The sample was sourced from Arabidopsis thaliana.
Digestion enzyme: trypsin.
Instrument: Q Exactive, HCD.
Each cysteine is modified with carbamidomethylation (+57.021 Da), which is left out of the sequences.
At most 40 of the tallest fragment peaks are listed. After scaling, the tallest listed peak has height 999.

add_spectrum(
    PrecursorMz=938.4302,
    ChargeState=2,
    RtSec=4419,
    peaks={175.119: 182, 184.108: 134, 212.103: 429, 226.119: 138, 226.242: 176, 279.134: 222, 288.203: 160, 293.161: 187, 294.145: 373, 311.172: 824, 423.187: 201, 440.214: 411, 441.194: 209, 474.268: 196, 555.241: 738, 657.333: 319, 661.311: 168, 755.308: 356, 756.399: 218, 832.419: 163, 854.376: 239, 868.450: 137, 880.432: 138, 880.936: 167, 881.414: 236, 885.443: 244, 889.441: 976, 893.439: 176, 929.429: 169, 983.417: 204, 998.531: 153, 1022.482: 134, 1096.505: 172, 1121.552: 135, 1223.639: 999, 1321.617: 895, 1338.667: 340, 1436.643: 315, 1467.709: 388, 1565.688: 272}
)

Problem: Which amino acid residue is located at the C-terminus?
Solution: Arginine (R)

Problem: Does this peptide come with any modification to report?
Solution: Yes. Mods: phosphorylation on S13.

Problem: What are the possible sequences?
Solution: NPVEDPQLEVGGS[Phospho]GEIR
Est. probability: 0.99
Close rivals: -

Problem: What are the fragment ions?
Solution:
- 175.12: y1
- 288.20: y2
- 474.27: y4
- 755.31: y7
- 854.38: y8
- 983.42: y9
- 1096.51: y10
- 1321.62: y12
- 661.31: y12++
- 1436.64: y13
- 1565.69: y14
- 881.41: y16++
- 212.10: b2
- 311.17: b3
- 440.21: b4
- 555.24: b5
- 893.44: b8
- 1022.48: b9
- 1121.55: b10
- 657.33: y7-H3PO4
- 756.40: y8-H3PO4
- 885.44: y9-H3PO4
- 998.53: y10-H3PO4
- 1223.64: y12-H3PO4
- 1338.67: y13-H3PO4
- 1467.71: y14-H3PO4
- 832.42: y16-H3PO4++
- 293.16: b3-H2O
- 294.15: b3-NH3
- 423.19: b4-NH3
- 184.11: a2
- 889.44: parent-H3PO4++
- 929.43: parent-H2O++
- 226.12: internal-PQ

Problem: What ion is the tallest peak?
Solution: m/z 1223.639 corresponds to y12-H3PO4, i.e. the last 12 residues (PQLEVGGSGEIR), charge 1+ after loss of phosphoric acid.

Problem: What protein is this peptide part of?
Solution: Protein CROWDED NUCLEI 3 (CRWN3, Q9CA42), residues 1025 to 1041; number of other genes with the same peptide: 2.

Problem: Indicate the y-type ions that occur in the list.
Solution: y1, y2, y4, y7, y8, y9, y10, y12, y13, y14 and y16.

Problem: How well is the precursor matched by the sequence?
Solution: The m/z should be 938.4278 in theory, so the error is +2.5 ppm.